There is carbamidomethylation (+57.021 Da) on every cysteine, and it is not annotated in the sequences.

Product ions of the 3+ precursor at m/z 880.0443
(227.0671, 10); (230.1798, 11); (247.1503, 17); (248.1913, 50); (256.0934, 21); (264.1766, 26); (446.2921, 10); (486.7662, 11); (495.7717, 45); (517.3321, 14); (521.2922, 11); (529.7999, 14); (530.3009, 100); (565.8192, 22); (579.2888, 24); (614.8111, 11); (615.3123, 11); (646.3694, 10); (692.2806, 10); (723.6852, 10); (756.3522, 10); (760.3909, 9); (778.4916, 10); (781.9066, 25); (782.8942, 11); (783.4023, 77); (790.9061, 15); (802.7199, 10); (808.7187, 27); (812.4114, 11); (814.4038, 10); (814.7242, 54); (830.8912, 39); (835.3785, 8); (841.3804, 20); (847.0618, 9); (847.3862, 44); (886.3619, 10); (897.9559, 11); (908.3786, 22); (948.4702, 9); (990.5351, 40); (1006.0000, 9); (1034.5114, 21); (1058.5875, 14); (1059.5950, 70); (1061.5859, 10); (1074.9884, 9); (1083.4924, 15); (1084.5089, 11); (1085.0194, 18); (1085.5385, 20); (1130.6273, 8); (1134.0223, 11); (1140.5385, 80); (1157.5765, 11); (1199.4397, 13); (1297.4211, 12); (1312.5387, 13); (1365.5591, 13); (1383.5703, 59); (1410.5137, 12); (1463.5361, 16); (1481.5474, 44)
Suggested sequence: GSETGSETHES(+79.97)DLAPS(+79.97)DK(+4.03)EAPTPK(+4.03), 0.50; else GSETGS(+79.97)ETHESDLAPS(+79.97)DK(+4.03)EAPTPK(+4.03), 0.25; else GSETGSET(+79.97)HESDLAPS(+79.97)DK(+4.03)EAPTPK(+4.03), 0.10
Too few site-determining ions to place the modification firmly.
Protein match: Protein PRRC2A (PRRC2A, P48634)
Assignments, taking the likeliest candidate:
* 230.1798 = y2-18
* 248.1913 = y2
* 256.0934 = b3-18
* 446.2921 = y4
* 517.3321 = y5
* 530.3009 = y10-98(2+)
* 565.8192 = y11-98(2+)
* 579.2888 = y10(2+)
* 614.8111 = y11(2+)
* 615.3123 = y11(2+)+i
* 646.3694 = y6
* 692.2806 = b14-98(2+)
* 778.4916 = y7
* 847.3862 = prec-98(3+)
* 886.3619 = b9
* 1059.5950 = y10-98
* 1083.4924 = y20-98(2+)
* 1130.6273 = y11-98
* 1134.0223 = y21-98(2+)
* 1140.5385 = y10-17
* 1157.5765 = y10
* 1199.4397 = b12-98
* 1297.4211 = b12
* 1312.5387 = b13-98
* 1383.5703 = b14-98
* 1410.5137 = b13
* 1463.5361 = b14-18
* 1481.5474 = b14

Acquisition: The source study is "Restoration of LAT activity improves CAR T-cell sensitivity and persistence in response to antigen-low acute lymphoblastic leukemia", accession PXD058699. This one is from Homo sapiens. The sample: strain: Jurkat (CD22BBz CAR clone) co-incubated with NALM6; material: cells; time: 15 min co-incubation; extract: phosphopeptides (TiO2 and Fe-NTA enrichment); fraction: high pH fraction 6. Protease used: trypsin. Instrument and fragmentation method: Q Exactive HF-X, HCD.